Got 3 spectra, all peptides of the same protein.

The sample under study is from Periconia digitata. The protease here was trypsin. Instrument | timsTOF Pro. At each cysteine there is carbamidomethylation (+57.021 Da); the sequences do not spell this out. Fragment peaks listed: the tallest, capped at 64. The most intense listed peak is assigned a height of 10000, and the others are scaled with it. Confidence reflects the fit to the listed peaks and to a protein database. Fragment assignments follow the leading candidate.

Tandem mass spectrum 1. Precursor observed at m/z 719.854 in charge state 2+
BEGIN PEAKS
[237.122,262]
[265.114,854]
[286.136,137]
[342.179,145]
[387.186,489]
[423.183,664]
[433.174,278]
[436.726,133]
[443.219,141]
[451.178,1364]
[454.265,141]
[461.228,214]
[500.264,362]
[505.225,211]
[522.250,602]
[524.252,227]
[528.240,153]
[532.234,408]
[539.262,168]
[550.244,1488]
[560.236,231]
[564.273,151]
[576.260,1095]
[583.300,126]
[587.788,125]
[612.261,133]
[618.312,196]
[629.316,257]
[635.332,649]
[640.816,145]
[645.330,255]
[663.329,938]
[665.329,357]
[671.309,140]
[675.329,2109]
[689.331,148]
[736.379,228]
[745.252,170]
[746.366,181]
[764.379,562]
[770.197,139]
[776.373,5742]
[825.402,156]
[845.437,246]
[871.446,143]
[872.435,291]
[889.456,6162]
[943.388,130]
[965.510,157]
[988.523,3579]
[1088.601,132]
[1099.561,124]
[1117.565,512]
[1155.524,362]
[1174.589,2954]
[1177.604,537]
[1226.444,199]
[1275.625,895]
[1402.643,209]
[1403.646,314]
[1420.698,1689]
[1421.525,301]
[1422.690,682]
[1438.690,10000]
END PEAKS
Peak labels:
237.122,a2
265.114,b2
286.136,int GEV
387.186,int TGEV
423.183,a4
433.174,b4-18
436.726,y8-17(2+)
443.219,y4-18
451.178,b4
461.228,y4
522.250,a5
532.234,b5-18
550.244,b5
576.260,y5
587.788,y11(2+)
629.316,y12-18(2+)
635.332,a6
645.330,b6-18
663.329,b6
675.329,y6
736.379,a7
746.366,b7-18
764.379,b7
776.373,y7
845.437,b8-18
871.446,y8-18
872.435,y8-17
889.456,y8
988.523,y9
1099.561,y10-18
1117.565,y10
1174.589,y11
1275.625,y12
1438.690,prec
Best candidate: YTGEVLTVDEQGK - near certain

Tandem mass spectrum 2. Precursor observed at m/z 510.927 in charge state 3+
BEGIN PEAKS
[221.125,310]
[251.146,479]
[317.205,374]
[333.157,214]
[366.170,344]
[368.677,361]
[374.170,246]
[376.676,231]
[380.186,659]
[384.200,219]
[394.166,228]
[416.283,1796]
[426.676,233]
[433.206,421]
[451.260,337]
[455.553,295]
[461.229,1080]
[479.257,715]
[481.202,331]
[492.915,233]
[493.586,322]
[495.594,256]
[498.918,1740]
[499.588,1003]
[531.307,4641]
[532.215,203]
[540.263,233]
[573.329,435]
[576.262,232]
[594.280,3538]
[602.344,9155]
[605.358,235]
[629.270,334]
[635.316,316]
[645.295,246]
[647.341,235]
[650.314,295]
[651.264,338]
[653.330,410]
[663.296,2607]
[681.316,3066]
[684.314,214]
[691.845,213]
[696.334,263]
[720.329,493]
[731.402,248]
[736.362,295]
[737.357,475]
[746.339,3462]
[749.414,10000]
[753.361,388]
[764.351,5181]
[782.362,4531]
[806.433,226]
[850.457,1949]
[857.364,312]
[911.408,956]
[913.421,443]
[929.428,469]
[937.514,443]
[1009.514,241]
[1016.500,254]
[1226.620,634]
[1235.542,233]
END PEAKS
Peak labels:
251.146,b2
380.186,b3
416.283,y4
433.206,int FADV
451.260,a4
479.257,b4
481.202,int HEVD
531.307,y5
576.262,b5-18
594.280,b5
602.344,y6
663.296,b6-18
681.316,b6
731.402,y7-18
749.414,y7
764.351,b7-18
782.362,b7
850.457,y8
911.408,b8-18
929.428,b8
Best candidate: IHEVDSTFADVGIK - near certain

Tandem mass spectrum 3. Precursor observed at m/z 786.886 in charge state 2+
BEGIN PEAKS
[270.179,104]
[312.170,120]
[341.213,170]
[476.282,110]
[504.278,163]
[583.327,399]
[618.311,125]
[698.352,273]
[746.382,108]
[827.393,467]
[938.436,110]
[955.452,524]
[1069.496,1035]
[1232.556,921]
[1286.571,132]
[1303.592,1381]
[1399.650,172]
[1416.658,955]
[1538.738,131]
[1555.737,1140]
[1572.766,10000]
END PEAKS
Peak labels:
270.179,b3
341.213,b4
476.282,a5
504.278,b5
583.327,y5
698.352,y6
746.382,b7
827.393,y7
955.452,y8
1069.496,y9
1232.556,y10
1286.571,y11-17
1303.592,y11
1399.650,y12-17
1572.766,prec
Best candidate: GVIAYNQEDGTIHR - near certain

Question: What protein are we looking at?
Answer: Succinate dehydrogenase [ubiquinone] flavoprotein subunit, mitochondrial (PDIGIT_LOCUS4577, A0A9W4XH75).

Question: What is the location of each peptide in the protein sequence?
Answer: GVIAYNQEDGTIHR (301-314), YTGEVLTVDEQGK (485-497), IHEVDSTFADVGIK (608-621).

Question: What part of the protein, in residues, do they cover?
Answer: Together they cover 41 out of 716 residues (6%).